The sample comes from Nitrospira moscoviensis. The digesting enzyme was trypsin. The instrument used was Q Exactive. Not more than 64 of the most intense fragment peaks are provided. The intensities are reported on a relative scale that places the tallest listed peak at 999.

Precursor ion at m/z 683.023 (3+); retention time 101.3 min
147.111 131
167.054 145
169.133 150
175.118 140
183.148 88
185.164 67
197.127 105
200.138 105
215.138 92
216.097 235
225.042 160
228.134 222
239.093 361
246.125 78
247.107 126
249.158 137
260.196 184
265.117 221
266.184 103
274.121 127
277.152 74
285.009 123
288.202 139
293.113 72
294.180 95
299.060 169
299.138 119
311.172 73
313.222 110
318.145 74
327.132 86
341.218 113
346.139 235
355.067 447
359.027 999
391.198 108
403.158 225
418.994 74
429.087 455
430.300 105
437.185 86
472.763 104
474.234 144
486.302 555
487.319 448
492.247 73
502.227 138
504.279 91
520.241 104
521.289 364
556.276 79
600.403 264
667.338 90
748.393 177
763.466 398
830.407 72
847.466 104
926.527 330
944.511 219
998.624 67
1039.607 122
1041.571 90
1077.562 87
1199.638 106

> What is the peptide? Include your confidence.
EYAGVSQLC[Carbamidomethyl]LYYIGGILK, 99%

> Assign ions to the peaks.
{"y1": 147.11, "int AGV": 228.13, "y2": 260.20, "a2": 265.12, "b2": 293.11, "int IGGI": 341.22, "b3-18": 346.14, "b4-18": 403.16, "y4": 430.30, "int C[Carbamidomethyl]LY": 437.19, "y5": 487.32, "b5-18": 502.23, "b5": 520.24, "y6": 600.40, "y7": 763.47, "b8-18": 830.41, "y8": 926.53, "y9": 1039.61, "y10": 1199.64}

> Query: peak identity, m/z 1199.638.
m/z 1199.638 corresponds to y10, i.e. the last 10 residues (CLYYIGGILK), charge 1+.

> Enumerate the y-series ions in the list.
y1, y2, y4, y5, y6, y7, y8, y9 and y10.